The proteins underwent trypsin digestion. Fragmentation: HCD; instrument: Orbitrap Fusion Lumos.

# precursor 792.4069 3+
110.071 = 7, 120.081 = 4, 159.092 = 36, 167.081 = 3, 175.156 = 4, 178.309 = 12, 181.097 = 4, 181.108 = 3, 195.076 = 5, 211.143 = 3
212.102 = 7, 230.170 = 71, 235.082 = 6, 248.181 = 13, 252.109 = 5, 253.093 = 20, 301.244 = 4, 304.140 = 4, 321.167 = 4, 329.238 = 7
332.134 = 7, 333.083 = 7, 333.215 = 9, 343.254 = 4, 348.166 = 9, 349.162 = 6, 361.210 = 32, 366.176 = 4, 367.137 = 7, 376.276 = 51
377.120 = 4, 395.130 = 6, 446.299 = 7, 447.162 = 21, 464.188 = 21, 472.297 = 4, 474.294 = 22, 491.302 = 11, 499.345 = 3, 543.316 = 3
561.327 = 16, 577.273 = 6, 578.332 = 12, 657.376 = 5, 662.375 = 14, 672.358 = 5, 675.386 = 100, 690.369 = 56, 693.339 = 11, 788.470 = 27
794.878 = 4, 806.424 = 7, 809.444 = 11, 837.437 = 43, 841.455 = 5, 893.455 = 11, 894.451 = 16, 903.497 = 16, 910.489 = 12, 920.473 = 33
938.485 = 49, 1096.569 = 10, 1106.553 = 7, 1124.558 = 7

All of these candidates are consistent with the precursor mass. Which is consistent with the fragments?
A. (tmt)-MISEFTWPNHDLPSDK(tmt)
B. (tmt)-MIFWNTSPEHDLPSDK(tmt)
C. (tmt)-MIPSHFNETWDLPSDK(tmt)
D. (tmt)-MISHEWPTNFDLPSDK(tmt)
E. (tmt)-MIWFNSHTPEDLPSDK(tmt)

Candidate A. Looking at matched b and y ions, we get 13 for A, 8 for B, 8 for C, 9 for D and 8 for E.

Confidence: 99%
Fragment annotation: 110.07 [imm H], 120.08 [imm F], 159.09 [imm W], 211.14 [internal LP], 212.10 [internal PN], 230.17 [cleaved tag], 252.11 [internal NH], 253.09 [internal HD], 333.22 [a1], 349.16 [internal PNH], 361.21 [b1], 366.18 [internal HDL], 367.14 [internal NHD], 376.28 [y1], 446.30 [a2], 464.19 [internal PNHD], 474.29 [b2], 491.30 [y2], 543.32 [b3-H2O], 561.33 [b3], 577.27 [internal PNHDL], 578.33 [y3], 657.38 [y4-H2O], 662.38 [a4], 672.36 [b4-H2O], 675.39 [y4], 690.37 [b4], 788.47 [y5], 809.44 [a5], 837.44 [b5], 903.50 [y6], 910.49 [a6], 920.47 [b6-H2O], 938.49 [b6], 1096.57 [a7], 1106.55 [b7-H2O], 1124.56 [b7]